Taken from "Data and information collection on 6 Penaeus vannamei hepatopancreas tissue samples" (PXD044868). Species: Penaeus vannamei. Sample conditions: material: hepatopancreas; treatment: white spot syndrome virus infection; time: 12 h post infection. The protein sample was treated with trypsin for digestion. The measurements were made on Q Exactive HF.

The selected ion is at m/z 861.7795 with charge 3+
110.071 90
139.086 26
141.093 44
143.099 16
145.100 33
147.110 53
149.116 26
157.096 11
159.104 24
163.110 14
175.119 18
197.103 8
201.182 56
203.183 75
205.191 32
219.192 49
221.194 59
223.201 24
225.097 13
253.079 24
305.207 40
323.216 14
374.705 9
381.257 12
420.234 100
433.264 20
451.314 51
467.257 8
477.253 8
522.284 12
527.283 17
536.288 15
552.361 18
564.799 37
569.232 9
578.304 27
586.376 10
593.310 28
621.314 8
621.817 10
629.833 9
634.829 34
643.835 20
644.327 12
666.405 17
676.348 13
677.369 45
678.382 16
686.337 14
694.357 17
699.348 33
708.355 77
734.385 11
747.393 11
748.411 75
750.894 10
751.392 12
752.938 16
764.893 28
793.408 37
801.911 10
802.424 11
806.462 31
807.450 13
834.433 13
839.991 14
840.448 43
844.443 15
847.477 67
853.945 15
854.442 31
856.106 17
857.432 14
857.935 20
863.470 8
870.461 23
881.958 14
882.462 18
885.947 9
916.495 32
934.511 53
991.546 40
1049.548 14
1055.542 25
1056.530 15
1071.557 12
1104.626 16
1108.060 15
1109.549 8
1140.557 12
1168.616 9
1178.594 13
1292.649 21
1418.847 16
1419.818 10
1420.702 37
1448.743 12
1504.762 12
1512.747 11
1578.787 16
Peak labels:
| m/z | ion |
|---|---|
| 451.314 | y1 +K[iTRAQ8plex] |
| 552.361 | y2 +T |
| 666.405 | y3 +N |
| 870.461 | y5 +GM[Oxidation] |
| 1055.542 | y7 +GQ |
| 1168.616 | y8 +L |
| 1512.747 | y12 |
| 420.234 | b1 +[iTRAQ8plex]-D |
| 477.253 | b2 +G |
| 578.304 | b3 +T |
| 677.369 | b4 +V |
| 748.411 | b5 +A |
| 847.477 | b6 +V |
| 934.511 | b7 +S |
| 1071.557 | b8 +H |
| 536.288 | b8^2+ |
| 564.799 | b9^2+ +G |
| 593.310 | b10^2+ +G |
| 643.835 | b11^2+ +T |
| 708.355 | b12^2+ +E |
| 764.893 | b13^2+ +L |
| 793.408 | b14^2+ +G |
| 857.432 | b15^2+ +Q |
| 885.947 | b16^2+ +G |
| 806.462 | y5-CH4SO |
| 991.546 | y7-CH4SO |
| 1104.626 | y8-CH4SO |
| 916.495 | b7-H2O |
| 527.283 | b8-H2O^2+ |
| 634.829 | b11-H2O^2+ |
| 699.348 | b12-H2O^2+ |
| 840.448 | prec-CH4SO^3+ |
| 856.106 | prec-NH3^3+ |
| 197.103 | int SH-CO |
| 225.097 | int SH |
| 110.071 | imm. H |
| 857.935 | b15^2+ M+1 |
Matches:
* [iTRAQ8plex]-DGTVAVSHGGTELGQGM[Oxidation]NTK[iTRAQ8plex] (0.99)
PTMs: an iTRAQ 8-plex tag on the N-terminus, oxidation on M17 and an iTRAQ 8-plex tag on K20
Molecular formula: C93[13C]14H179N31[15N]2O38S
Precursor error: -2.1 ppm
Measured neutral mass: 2582.317 Da
Order not shown by the fragments: none